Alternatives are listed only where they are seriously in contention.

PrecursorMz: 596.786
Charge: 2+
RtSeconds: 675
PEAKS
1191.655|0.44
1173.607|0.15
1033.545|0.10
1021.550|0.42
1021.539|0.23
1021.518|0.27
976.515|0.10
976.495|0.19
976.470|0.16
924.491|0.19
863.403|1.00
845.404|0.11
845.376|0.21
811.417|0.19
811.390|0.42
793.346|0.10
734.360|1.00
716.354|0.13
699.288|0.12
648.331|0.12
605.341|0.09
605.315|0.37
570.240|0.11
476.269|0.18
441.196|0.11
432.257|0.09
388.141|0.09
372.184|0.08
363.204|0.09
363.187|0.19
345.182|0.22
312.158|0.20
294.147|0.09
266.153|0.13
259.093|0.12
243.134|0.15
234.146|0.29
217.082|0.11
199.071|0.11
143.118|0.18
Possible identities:
1. ESLEEEIESK, confident, 99%
Elemental formula: C49H81N11O23
Share of listed intensity explained: 53%
Cleavages seen: 7 of 9
Neutral mass: 1191.557 Da
Assigned peaks: 199.071 is b2-18 | 217.082 is b2 | 234.146 is y2 | 243.134 is internal LE | 259.093 is internal EE | 312.158 is b3-18 | 345.182 is y3-18 | 363.187 is y3 | 441.196 is b4-18 | 476.269 is y4 | 570.240 is b5-18 | 605.315 is y5 | 699.288 is b6-18 | 716.354 is y6-18 | 734.360 is y6 | 863.403 is y7 | 976.495 is y8

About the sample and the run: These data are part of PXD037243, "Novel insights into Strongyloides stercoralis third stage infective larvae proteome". The sample was obtained from Strongyloides stercoralis. Sample details: material: infective third-stage larvae (iL3); time: 3 days agar plate culture; extract: RapiGest SF in TEAB lysate, tryptic digest. Digestion of the proteins employed trypsin. Data were collected on TripleTOF 5600.